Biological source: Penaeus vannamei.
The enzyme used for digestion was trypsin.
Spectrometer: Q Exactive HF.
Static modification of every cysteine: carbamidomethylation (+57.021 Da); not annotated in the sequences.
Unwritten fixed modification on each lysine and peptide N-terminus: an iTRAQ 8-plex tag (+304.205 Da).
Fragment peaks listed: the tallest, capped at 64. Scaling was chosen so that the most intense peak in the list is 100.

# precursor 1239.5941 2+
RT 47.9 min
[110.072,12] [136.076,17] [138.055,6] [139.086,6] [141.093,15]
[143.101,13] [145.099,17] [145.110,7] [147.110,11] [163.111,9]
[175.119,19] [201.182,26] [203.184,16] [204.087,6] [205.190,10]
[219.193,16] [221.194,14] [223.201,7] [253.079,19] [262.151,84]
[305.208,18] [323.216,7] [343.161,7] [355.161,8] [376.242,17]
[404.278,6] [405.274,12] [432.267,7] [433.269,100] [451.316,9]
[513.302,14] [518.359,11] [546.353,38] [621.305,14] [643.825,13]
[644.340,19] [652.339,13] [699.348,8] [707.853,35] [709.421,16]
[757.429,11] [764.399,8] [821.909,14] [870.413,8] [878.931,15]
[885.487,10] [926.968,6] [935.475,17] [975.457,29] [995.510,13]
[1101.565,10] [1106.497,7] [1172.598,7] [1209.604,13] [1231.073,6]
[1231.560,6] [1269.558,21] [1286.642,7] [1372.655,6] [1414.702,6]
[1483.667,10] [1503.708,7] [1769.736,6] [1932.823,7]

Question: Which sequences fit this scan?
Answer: {"QIYGNDVDYMPQEMLDSR": "90%"}

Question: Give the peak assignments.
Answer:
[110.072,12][unknown] [136.076,17][immonium Y] [138.055,6][unknown] [139.086,6][unknown] [141.093,15][unknown]
[143.101,13][unknown] [145.099,17][unknown] [145.110,7][unknown] [147.110,11][unknown] [163.111,9][unknown]
[175.119,19][y1] [201.182,26][unknown] [203.184,16][unknown] [204.087,6][unknown] [205.190,10][unknown]
[219.193,16][unknown] [221.194,14][unknown] [223.201,7][unknown] [253.079,19][unknown] [262.151,84][y2]
[305.208,18][unknown] [323.216,7][unknown] [343.161,7][unknown] [355.161,8][int PQE] [376.242,17][unknown]
[404.278,6][unknown] [405.274,12][a1] [432.267,7][unknown] [433.269,100][b1] [451.316,9][unknown]
[513.302,14][unknown] [518.359,11][a2] [546.353,38][b2] [621.305,14][y5] [643.825,13][unknown]
[644.340,19][unknown] [652.339,13][unknown] [699.348,8][unknown] [707.853,35][unknown] [709.421,16][b3]
[757.429,11][unknown] [764.399,8][unknown] [821.909,14][unknown] [870.413,8][unknown] [878.931,15][unknown]
[885.487,10][unknown] [926.968,6][unknown] [935.475,17][unknown] [975.457,29][y8] [995.510,13][b6]
[1101.565,10][unknown] [1106.497,7][y9] [1172.598,7][unknown] [1209.604,13][b8] [1231.073,6][precursor-NH3 2+]
[1231.560,6][unknown] [1269.558,21][y10] [1286.642,7][unknown] [1372.655,6][b9] [1414.702,6][unknown]
[1483.667,10][y12] [1503.708,7][b10] [1769.736,6][y15] [1932.823,7][y16]

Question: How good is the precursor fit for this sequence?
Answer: Calc. m/z 1239.5828, error +9.1 ppm.

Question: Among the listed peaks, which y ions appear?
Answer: y1, y2, y5, y8, y9, y10, y12, y15 and y16.

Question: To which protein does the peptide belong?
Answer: Uncharacterized protein (C7M84_022289, A0A3R7MS62), residues 213 to 230.

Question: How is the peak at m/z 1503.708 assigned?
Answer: The ion at m/z 1503.708 is b10, corresponding to the first 10 residues (QIYGNDVDYM), charge 1+.